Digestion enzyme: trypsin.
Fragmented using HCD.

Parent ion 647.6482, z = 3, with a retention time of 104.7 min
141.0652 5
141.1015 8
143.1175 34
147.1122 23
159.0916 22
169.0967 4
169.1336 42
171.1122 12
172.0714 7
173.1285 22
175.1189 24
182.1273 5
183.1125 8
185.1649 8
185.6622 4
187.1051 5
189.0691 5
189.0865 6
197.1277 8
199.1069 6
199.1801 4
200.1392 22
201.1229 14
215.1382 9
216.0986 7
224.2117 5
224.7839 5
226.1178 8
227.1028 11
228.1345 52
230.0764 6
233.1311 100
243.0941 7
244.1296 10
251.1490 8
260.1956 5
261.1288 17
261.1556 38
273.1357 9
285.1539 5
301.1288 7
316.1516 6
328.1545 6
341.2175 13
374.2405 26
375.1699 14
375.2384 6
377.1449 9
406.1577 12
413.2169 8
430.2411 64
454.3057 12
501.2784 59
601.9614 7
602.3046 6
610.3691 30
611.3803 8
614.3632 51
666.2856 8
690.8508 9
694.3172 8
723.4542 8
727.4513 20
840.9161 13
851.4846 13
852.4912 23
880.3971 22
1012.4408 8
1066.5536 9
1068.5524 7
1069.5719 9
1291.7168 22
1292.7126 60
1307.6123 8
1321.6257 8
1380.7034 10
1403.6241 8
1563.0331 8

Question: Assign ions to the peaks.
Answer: 147.1122 -> y1 +K, 261.1556 -> y2 +N, 374.2405 -> y3 +I, 610.3691 -> y5 +HV, 723.4542 -> y6 +I, 1380.7034 -> y11, 690.8508 -> y11++, 840.9161 -> y13++ +NW, 261.1288 -> b2 +M[+15.9949]I, 375.1699 -> b3 +N, 666.2856 -> b10++, 244.1296 -> y2-NH3, 197.1277 -> b2-CH4SO, 233.1311 -> a2, 159.0916 -> imm W

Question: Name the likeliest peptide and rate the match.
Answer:
  M[+15.9949]INWDEFEHIHVINK - 98%

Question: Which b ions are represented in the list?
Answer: b2, b3 and b10.

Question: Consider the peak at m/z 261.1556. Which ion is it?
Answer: m/z 261.1556 is identified as y2, representing the last 2 residues (NK), charge 1+.